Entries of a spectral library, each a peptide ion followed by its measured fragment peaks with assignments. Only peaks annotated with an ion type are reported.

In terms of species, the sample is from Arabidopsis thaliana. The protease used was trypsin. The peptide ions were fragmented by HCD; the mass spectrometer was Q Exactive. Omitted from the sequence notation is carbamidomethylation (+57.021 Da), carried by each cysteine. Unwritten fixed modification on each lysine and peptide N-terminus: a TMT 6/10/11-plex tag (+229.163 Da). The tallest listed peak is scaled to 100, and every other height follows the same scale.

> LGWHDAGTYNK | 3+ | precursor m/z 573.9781
- {136.076, 8} (immonium Y)
- {159.076, 2} (int GT)
- {230.170, 34} (tag ion)
- {253.093, 10} (int HD)
- {315.259, 3} (a1)
- {343.254, 6} (b1)
- {362.210, 23} (b4++)
- {376.275, 21} (y1)
- {400.275, 16} (b2)
- {410.718, 2} (b5-H2O++)
- {419.724, 100} (b5++)
- {455.242, 18} (b6++)
- {473.289, 5} (y2-NH3)
- {474.747, 3} (b7-H2O++)
- {483.753, 21} (b7++)
- {490.318, 44} (y2)
- {525.272, 20} (b8-H2O++)
- {534.276, 3} (b8++)
- {558.360, 18} (a3)
- {567.793, 2} (y8++)
- {567.973, 5} (prec-H2O+++)
- {568.305, 6} (prec-NH3+++)
- {586.355, 31} (b3)
- {636.359, 2} (y3-NH3)
- {653.383, 37} (y3)
- {695.421, 4} (a4)
- {723.412, 7} (b4)
- {754.430, 16} (y4)
- {793.442, 4} (y5-H2O)
- {811.452, 31} (y5)
- {838.443, 8} (b5)
- {864.478, 3} (y6-H2O)
- {865.466, 3} (y6-NH3)
- {882.489, 20} (y6)
- {966.501, 3} (b7)
- {979.505, 3} (y7-H2O)
- {980.503, 3} (y7-H2O M+1)
- {997.515, 12} (y7)
Confidence: very strong, 99%

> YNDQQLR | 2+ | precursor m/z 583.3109
- {158.092, 14} (y1-NH3)
- {175.119, 51} (y1)
- {230.170, 31} (tag ion)
- {244.092, 3} (int DQ)
- {257.123, 2} (int QQ)
- {271.176, 10} (y2-NH3)
- {288.203, 5} (y2)
- {365.238, 7} (a1)
- {393.233, 14} (b1)
- {399.235, 2} (y3-NH3)
- {416.261, 4} (y3)
- {479.281, 2} (a2)
- {507.276, 16} (b2)
- {526.310, 7} (y4-H2O)
- {527.297, 7} (y4-NH3)
- {544.320, 90} (y4)
- {574.307, 7} (prec-H2O++)
- {574.801, 20} (prec-NH3++)
- {605.277, 3} (b3-NH3)
- {622.303, 100} (b3)
- {642.323, 2} (y5-NH3)
- {659.346, 7} (y5)
- {722.371, 5} (a4)
- {750.362, 34} (b4)
- {756.364, 4} (y6-NH3)
- {773.391, 19} (y6)
- {850.426, 8} (a5)
- {860.404, 2} (b5-H2O)
- {861.395, 4} (b5-NH3)
- {878.421, 44} (b5)
Confidence: very strong, 99%

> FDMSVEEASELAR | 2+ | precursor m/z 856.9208
- {158.090, 8} (y1-NH3)
- {175.119, 60} (y1)
- {229.127, 9} (y2-NH3)
- {230.170, 100} (tag ion)
- {259.090, 8} (int EE)
- {342.212, 8} (y3-NH3)
- {349.243, 20} (a1)
- {359.243, 20} (y3)
- {377.238, 23} (b1)
- {492.265, 93} (b2)
- {575.308, 7} (y5)
- {595.306, 8} (a3)
- {623.302, 15} (b3)
- {646.352, 42} (y6)
- {710.337, 31} (b4)
- {775.388, 23} (y7)
- {809.406, 39} (b5)
- {847.927, 25} (prec-H2O++)
- {848.414, 32} (prec-NH3++)
- {904.435, 25} (y8)
- {938.445, 43} (b6)
- {1003.497, 17} (y9)
- {1067.498, 41} (b7)
- {1090.525, 33} (y10)
- {1138.535, 18} (b8)
- {1207.560, 9} (b9-H2O)
- {1221.573, 69} (y11)
- {1225.548, 14} (b9)
- {1336.604, 47} (y12)
- {1354.593, 27} (b10)
- {1467.688, 8} (b11)
- {1538.698, 15} (b12)
Confidence: very strong, 99%